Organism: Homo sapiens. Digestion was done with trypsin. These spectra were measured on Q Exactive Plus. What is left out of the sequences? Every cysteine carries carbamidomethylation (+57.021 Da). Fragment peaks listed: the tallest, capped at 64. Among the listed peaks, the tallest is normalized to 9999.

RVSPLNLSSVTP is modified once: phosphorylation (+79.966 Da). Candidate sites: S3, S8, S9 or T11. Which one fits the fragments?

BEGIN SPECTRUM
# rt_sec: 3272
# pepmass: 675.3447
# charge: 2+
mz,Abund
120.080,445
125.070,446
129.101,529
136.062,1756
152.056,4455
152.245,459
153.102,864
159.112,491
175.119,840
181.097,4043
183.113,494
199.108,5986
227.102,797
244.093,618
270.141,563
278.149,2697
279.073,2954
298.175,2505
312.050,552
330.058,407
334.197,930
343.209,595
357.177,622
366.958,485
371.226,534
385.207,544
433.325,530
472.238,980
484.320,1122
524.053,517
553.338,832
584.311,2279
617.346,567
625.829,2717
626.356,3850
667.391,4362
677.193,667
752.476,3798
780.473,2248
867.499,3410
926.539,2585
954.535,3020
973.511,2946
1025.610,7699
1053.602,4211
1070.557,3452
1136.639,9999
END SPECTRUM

The evidence from b9 at 954.535 and b10 at 1053.602 fits T11 and not S9. The site that agrees with b8 at 867.499, b9 at 954.535 and b10 at 1053.602 is T11 and not S8. On the basis of b6 at 667.391, b8 at 867.499 and b10 at 1053.602, the site that fits is T11, not S3. The modification is placed on T11, which gives RVSPLNLSSVT[+79.9663]P.

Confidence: almost certain, 99%
Explained peaks:
199.108  y2-H3PO4
279.073  y2-H2O
298.175  y3-H3PO4
334.197  b6 2+
343.209  b3
385.207  y4-H3PO4
472.238  y5-H3PO4
553.338  b5
626.356  parent-H3PO4 2+
667.391  b6
752.476  a7
780.473  b7
867.499  b8
926.539  a9
954.535  b9
1025.610  a10
1053.602  b10
1136.639  b11-H3PO4